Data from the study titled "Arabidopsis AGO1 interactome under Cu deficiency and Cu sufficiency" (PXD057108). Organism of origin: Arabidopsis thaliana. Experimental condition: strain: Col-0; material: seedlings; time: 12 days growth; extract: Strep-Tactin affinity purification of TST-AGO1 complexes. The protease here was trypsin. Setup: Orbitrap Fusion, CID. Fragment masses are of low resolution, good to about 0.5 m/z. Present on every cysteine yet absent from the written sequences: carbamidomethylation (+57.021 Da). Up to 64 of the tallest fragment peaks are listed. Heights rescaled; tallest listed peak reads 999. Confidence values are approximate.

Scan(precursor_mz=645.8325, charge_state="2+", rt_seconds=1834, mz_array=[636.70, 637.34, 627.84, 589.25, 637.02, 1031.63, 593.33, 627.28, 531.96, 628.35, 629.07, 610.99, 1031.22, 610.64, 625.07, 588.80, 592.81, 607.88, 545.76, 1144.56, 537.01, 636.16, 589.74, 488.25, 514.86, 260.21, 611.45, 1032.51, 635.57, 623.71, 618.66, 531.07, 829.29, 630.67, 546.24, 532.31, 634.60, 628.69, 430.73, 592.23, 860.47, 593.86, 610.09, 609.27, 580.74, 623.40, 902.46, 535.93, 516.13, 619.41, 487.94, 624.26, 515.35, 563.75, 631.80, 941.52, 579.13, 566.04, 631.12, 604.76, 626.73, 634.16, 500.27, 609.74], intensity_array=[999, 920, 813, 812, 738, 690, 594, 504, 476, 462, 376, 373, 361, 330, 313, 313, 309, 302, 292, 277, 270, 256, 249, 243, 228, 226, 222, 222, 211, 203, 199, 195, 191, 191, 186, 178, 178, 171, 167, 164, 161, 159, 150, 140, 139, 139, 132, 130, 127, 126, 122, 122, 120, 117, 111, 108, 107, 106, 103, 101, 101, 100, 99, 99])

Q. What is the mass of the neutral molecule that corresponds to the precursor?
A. It comes to 1289.650 Da, via (m/z − 1.00728) × 2.

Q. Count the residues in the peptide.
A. Number of residues: 11.

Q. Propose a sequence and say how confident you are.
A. ISDDESRVELK
Estimated confidence: high

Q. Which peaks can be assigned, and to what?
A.
636.70 precursor-H2O++
589.25 y10++
1031.63 b9
545.76 y9++
1144.56 b10
488.25 y4
260.21 y2
1032.51 b9 M+1
430.73 y7++
860.47 y7
902.46 b8

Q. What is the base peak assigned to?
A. That's precursor-H2O++ at m/z 636.70, in other words the whole peptide after loss of water.

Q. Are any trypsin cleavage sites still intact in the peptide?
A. 1, after R7.